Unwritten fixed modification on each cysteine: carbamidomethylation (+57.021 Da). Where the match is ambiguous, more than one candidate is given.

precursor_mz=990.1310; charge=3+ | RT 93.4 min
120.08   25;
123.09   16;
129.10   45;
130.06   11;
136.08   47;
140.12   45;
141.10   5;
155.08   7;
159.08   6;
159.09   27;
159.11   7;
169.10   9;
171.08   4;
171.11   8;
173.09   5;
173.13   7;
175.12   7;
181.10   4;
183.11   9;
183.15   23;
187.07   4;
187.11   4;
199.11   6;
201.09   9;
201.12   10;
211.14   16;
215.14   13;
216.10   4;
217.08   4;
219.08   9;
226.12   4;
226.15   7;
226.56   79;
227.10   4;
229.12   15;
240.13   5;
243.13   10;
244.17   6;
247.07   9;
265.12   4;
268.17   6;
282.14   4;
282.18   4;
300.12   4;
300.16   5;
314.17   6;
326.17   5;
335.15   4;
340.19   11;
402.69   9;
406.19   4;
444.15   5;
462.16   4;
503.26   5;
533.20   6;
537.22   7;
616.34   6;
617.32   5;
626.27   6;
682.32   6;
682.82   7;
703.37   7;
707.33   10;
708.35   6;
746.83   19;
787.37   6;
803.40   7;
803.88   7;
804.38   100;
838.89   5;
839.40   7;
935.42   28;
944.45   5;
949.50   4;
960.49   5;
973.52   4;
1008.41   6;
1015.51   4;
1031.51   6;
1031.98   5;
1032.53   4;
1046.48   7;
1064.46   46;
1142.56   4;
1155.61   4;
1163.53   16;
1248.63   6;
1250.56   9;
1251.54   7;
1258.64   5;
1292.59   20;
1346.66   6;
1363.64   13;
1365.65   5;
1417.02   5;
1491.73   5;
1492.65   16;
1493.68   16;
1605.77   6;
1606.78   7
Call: DMSQADFGRLELELAEVEMPGLMACR
Confidence in the match: secure
Mods: only the fixed ones
Theoretical neutral mass: 2967.3599 Da
Backbone bonds with an ion: 18 of 25
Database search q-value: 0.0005
Assignments:
y1	175.12
y2	335.15
y3	406.19
y4	537.22
y6	707.33
y7	804.38
y7^2	402.69
y8	935.42
y9	1064.46
y10	1163.53
y11	1292.59
b2	247.07
b4	462.16
b5	533.20
b9	1008.41
b11	1250.56
b12	1363.64
b12^2	682.32
b13	1492.65
b13^2	746.83
b14	1605.77
b15^2	838.89
y7-NH3	787.37
y9-H2O	1046.48
b4-H2O	444.15
b17-NH3^2	944.45
a2	219.08
PGL internal	268.17
AEV-H2O internal	282.14
AEV internal	300.16
ELA internal	314.17
Imm-F	120.08
b12^2 isotope	682.82
b15^2 isotope	839.40
b14 isotope	1606.78

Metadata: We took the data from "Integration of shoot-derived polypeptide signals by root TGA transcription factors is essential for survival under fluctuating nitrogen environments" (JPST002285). The biological material was derived from Arabidopsis thaliana. Enzyme: trypsin. Setup: Orbitrap Exploris 480, HCD.